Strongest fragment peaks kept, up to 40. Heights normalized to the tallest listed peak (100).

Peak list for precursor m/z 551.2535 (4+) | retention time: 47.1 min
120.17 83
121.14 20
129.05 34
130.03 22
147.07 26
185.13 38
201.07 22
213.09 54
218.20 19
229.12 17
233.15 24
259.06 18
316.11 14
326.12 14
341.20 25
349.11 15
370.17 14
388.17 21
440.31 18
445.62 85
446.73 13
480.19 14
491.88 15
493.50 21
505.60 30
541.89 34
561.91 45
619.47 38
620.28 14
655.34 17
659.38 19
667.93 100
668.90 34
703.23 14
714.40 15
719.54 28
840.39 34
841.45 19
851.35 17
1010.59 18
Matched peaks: y1 at 147.07 | y2 at 218.20 | y3 at 349.11 | y6 at 714.40 | y7 at 851.35 | y9^2 at 505.60 | y10^2 at 561.91 | y11^2 at 619.47 | y12^2 at 667.93 | y12^3 at 445.62 | y1-H2O at 129.05 | y2-NH3 at 201.07 | b3-H2O at 316.11 | b6-H2O at 703.23 | immonium F at 120.17
Top candidate: FSVEEEFPDLSAHNNHMAK (0.99)
Mods: none
Elemental formula: C96H140N26O32S
Explained intensity: 50%
Bond coverage: 9 of 18
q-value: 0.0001
Neutral mass: 2200.985 Da
Order not fixed by the main ion series: F1-F7, S11-A12, N14-H16

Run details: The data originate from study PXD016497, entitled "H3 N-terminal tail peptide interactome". The biological source of the sample is Xenopus laevis. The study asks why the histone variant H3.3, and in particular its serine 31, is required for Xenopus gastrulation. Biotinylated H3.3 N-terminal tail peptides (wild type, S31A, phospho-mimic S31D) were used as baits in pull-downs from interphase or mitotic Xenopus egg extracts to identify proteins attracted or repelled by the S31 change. Experimental condition: material: egg extract; extract: biotinylated H3.3 N-terminal tail peptide pull-down, streptavidin beads. The sample was digested using trypsin. The fragmentation method was HCD, and the measurements were made on Orbitrap Fusion. MS2 resolution: low (0.5 m/z tolerance).